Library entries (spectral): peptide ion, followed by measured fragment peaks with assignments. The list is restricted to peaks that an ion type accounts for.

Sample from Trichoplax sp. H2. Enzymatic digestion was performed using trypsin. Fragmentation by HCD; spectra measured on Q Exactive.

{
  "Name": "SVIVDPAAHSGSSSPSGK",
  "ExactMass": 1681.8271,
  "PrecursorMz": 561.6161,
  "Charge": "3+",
  "Mz": [84.081,86.097,110.071,129.102,130.086,147.113,159.112,169.097,187.108,204.134,240.133,284.122,300.191,328.185,355.160,388.217,465.718,501.236,536.753,576.273,585.280,642.790,692.328,706.336,930.419],
  "h": [2158,3452,296,10000,395,591,3262,316,1501,283,117,117,220,127,102,315,129,105,109,237,1128,387,339,237,130],
  "ann": ["immonium K-NH3","immonium L/I","immonium H","y1-H2O","y1-NH3","y1","a2","b2-H2O","b2","y2","int(PAA)","int(DPA)","b3","int(IVD)","int(DPAA)","y4","y10++","y11++","y12++","y13-H2O++","y13++","y14++","y15++","y8","y10"]
}
Confidence: 99%

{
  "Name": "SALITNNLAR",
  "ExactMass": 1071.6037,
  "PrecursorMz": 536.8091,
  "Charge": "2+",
  "Mz": [86.097,87.056,131.081,141.066,157.133,159.076,175.119,185.128,187.145,199.180,215.138,216.098,227.175,246.156,272.160,473.281,587.327,688.372,801.457,914.536],
  "h": [10000,167,1268,311,284,1553,1047,346,201,1166,349,176,417,150,2222,331,638,3513,1625,357],
  "ann": ["immonium L/I","immonium N","a2","b2-H2O","int(AL-CO)","b2","y1","int(AL)","int(IT-CO)","int(LI-CO)","int(IT)","int(TN)","int(LI)","y2","b3","y4","y5","y6","y7","y8"]
}
Confidence: 99%

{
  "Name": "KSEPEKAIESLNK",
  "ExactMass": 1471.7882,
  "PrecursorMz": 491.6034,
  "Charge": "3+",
  "Mz": [70.066,74.061,84.045,84.081,86.097,87.056,101.108,102.056,129.102,130.086,147.113,173.092,198.124,199.107,261.156,461.270,564.815,590.313,774.431],
  "h": [2642,436,1143,10000,4646,488,481,764,8076,1722,2025,886,206,408,561,399,399,446,173],
  "ann": ["immonium P","y1++","immonium E-H2O","immonium K-NH3","immonium L/I","immonium N","a1","immonium E","y1-H2O","y1-NH3","y1","b3++","b2-H2O","b2-NH3","y2","y4","y10++","y5","y7"]
}
Confidence: 99%

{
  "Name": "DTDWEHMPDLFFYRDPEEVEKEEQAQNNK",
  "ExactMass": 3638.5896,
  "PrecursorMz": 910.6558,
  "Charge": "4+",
  "Mz": [261.153,314.096,332.106,375.194,398.145,486.225,490.189,503.253,518.184,544.766,574.292,609.288,647.226,685.320,702.347,784.284,831.388,836.389,836.888,906.397,906.643,906.896,915.320,942.420,960.437,984.911,985.405,1088.523,1162.480,1212.005,1276.537,1277.039],
  "h": [4916,3109,4836,5523,3097,2292,2396,3195,2240,5132,5647,2356,3904,2161,3504,9313,5811,5835,7572,5763,10000,9952,7668,2606,8299,3482,6917,3199,2408,2839,2672,6901],
  "ann": ["y2","b3-H2O","b3","y3","int(EHM)","y4-NH3","a4","y4","b4","y9++","y5","y10++","b5","y6-NH3","y6","b6","y7","y14++","y14++ isotope","p-NH3++++","p-NH3++++ isotope","p-NH3++++ 2nd isotope","b7","y8-H2O","y8","b15++","b15++ isotope","y9","b18++","b19++","b20++","b20++ isotope"]
}
Confidence: 99%